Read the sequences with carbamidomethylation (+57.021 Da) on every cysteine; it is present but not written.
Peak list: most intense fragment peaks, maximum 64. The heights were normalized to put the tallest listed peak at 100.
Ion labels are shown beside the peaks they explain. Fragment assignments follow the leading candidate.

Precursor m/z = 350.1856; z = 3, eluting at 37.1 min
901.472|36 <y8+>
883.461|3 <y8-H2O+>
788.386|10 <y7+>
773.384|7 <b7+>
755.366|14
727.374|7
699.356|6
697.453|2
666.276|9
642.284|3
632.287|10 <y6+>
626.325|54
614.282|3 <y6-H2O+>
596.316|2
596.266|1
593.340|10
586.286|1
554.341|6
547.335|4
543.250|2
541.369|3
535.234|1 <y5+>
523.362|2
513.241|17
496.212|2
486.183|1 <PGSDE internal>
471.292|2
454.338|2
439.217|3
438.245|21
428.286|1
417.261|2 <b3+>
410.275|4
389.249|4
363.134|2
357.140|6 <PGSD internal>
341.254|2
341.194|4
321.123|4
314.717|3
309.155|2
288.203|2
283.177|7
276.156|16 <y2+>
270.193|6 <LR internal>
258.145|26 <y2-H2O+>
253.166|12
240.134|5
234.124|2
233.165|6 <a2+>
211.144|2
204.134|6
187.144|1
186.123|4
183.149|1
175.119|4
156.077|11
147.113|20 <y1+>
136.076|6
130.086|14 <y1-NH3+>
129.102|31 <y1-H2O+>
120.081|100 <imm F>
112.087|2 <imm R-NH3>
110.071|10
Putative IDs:
1. FLRPGSDEK (prob. 0.99)
PTMs: none
Elemental formula: C46H73N13O15
Monoisotopic mass: 1047.5349 Da
Precursor error: +0.1 ppm
Matched intensity: 53%
Backbone bonds with an ion: 6 of 8
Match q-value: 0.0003
Order not fixed by the main ion series: G5-D7

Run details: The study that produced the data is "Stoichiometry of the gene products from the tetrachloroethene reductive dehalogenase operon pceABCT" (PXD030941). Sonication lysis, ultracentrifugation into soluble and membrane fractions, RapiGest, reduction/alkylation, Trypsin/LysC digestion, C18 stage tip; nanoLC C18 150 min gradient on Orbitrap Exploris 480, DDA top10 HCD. Proteolysis was carried out with trypsin. For these measurements the instrument was Orbitrap Exploris 480.